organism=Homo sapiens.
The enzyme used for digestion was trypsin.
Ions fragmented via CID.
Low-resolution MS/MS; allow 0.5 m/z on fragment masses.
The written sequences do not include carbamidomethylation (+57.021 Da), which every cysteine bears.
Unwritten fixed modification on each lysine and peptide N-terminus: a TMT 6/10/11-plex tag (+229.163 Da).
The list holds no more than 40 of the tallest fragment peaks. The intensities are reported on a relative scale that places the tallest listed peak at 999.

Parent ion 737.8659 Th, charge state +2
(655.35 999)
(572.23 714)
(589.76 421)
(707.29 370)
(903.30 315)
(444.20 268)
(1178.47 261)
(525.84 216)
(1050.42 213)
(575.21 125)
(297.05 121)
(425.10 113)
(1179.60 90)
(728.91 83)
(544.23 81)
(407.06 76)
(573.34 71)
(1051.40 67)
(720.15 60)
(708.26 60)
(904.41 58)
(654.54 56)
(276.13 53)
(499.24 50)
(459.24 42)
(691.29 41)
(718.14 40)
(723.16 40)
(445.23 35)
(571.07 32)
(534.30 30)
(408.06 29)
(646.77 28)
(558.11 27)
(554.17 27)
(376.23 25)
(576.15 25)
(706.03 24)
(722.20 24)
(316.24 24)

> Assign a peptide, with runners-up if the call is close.
DNIYPAFQMF [0.99]

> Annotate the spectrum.
y2 +MF (297.05) | y3 +Q (425.10) | y7 (903.30) | b2 +DN (459.24) | b7 (1050.42) | b8 +Q (1178.47) | y3-H2O (407.06) | y6-H2O (722.20) | y6-NH3 (723.16) | b4-NH3 (718.14) | a3 (544.23) | a4 (707.29) | b3 or y4 (572.23) | parent-H2O^2+ (728.91) | y7 13C (904.41) | b7 13C (1051.40) | b8 13C (1179.60)

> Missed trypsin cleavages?
Missed cleavages: none.

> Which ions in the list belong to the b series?
b2, b7 and b8.

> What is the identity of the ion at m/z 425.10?
m/z 425.10: y3, the last 3 residues (QMF), charge 1+.